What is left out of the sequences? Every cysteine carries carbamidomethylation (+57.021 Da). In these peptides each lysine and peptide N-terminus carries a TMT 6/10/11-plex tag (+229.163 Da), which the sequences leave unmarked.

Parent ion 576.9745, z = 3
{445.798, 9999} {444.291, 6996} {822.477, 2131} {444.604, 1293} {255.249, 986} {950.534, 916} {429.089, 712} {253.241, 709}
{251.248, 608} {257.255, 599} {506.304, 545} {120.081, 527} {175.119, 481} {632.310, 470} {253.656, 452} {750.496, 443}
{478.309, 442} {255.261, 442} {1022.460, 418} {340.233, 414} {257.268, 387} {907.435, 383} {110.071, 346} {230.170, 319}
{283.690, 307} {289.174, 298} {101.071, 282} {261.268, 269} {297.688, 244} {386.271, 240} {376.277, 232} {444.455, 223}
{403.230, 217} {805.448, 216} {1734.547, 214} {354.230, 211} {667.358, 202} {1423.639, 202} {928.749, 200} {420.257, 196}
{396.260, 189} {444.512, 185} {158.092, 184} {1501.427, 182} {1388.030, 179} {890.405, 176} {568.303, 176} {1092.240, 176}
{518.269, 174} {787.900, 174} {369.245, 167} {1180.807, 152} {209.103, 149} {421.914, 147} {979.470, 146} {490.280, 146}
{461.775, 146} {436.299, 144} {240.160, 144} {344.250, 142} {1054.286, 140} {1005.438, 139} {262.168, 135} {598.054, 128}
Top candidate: RHAIDQFNQQSR
Estimated probability: 99%
Monoisotopic mass: 1727.9019 Da
Error: -0.1 ppm
Bond coverage: 9 of 11
Measured neutral mass: 1727.902 Da
Residues the ladder does not order: Q9-S11
Annotated peaks:
ion	m/z
y1+	175.12
y4+	518.27
y5+	632.31
y7+	907.44
y8+	1022.46
b1+	386.27
b2++	262.17
b3++	297.69
b4++	354.23
b5+	822.48
b6+	950.53
y1-NH3+	158.09
y7-NH3+	890.41
y8-NH3+	1005.44
b2-NH3+	506.30
b2-NH3++	253.66
b3-NH3++	289.17
b5-NH3+	805.45
b5-NH3++	403.23
imm Q	101.07
imm H	110.07
imm F	120.08
whole tag	230.17

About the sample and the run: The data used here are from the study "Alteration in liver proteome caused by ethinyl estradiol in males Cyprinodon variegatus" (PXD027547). Source organism: Cyprinodon variegatus. Recorded for this sample: run type: fraction series; material: liver; sex: male; TMT mix: 5 ethinyl estradiol 100 ng/L pools and 5 solvent control (DMSO) pools; time: 7 days exposure. The protein sample was treated with trypsin for digestion. Which instrument? LTQ Orbitrap Elite.